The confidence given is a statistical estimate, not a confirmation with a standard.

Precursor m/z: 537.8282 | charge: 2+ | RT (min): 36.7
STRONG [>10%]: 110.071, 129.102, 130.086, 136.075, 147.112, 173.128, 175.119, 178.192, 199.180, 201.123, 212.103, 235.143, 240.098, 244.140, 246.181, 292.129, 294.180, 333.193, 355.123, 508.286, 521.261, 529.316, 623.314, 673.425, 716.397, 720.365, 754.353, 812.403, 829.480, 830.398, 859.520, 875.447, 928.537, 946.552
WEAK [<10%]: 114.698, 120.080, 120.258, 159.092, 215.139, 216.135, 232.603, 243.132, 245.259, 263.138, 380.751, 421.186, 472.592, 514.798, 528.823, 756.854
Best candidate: KSSVSLGGIVK
Posterior probability: 99%
Error: -2.4 ppm
Intensity explained: 36%
Bond coverage: 6 of 10
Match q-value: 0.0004
Protein match: Regulator of G-protein signaling 9 (RGS9, O75916)
Protein positions: 242-252
Protein's organism: Homo sapiens
Precursor neutral mass: 1073.642 Da
Interpreted peaks: 129.102 y1-H2O, 130.086 y1-NH3, 147.112 y1, 216.135 b2, 246.181 y2, 528.823 precursor-H2O++, 529.316 precursor-NH3++, 673.425 y7, 716.397 b8, 829.480 b9, 859.520 y9, 928.537 b10, 946.552 y10

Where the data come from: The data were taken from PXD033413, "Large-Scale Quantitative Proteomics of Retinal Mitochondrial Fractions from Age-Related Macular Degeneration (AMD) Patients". The sample under study is from Homo sapiens. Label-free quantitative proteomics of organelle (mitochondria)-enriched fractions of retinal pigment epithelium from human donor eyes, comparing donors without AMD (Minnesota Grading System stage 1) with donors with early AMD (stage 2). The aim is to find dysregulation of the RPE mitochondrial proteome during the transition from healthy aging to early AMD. Sample details: material: retinal pigment epithelium, organelle-enriched fraction; clinical group: early AMD (Minnesota Grading System stage 2). Protease: trypsin. Mass spectrometer: Orbitrap Fusion Lumos.